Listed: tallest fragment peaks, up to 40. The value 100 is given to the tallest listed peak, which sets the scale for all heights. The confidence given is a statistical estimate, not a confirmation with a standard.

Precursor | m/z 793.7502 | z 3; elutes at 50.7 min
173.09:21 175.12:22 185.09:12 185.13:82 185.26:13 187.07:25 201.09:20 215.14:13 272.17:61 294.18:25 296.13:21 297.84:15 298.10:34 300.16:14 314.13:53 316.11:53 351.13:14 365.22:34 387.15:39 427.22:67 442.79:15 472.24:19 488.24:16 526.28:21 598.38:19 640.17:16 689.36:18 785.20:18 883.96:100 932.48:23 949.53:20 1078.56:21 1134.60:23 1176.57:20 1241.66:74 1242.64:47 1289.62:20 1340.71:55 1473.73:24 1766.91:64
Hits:
* IAEGEIPSEIVYEDKDIIAFK | highly likely
Modifications: none
Molecular formula: C109H171N23O36
Theoretical neutral mass: 2378.2257 Da
Error: +1.3 ppm
Cleavages seen: 9 of 20
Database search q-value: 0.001
Protein: Histidine triad domain protein (HMP0721_0671, E6MF88)
Taxon: Pseudoramibacter alactolyticus
Observed mass: 2378.229 Da
Order not fixed by the main ion series: I1-A2, G4-I6, P7-I10, D14-I18, F20-K21
Peak annotations: 185.13: b2, 294.18: y2, 296.13: int PSE-H2O, 298.10: int EGE-H2O, 314.13: int PSE, 316.11: int EGE, 365.22: y3, 387.15: int AEGE, 427.22: int EIPS, 472.24: int DKDI, 689.36: y18³⁺, 883.96: y15²⁺, 949.53: y8, 1078.56: y9, 1241.66: y10, 1340.71: y11, 1766.91: y15

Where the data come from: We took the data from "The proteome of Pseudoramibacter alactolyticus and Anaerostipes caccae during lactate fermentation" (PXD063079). Organisms in this study: Anaerostipes caccae and Pseudoramibacter alactolyticus. Conditions of this sample: material: cells; time: mid-exponential phase. For digestion, trypsin was used. The instrument in this experiment was Q Exactive; ions were fragmented by HCD.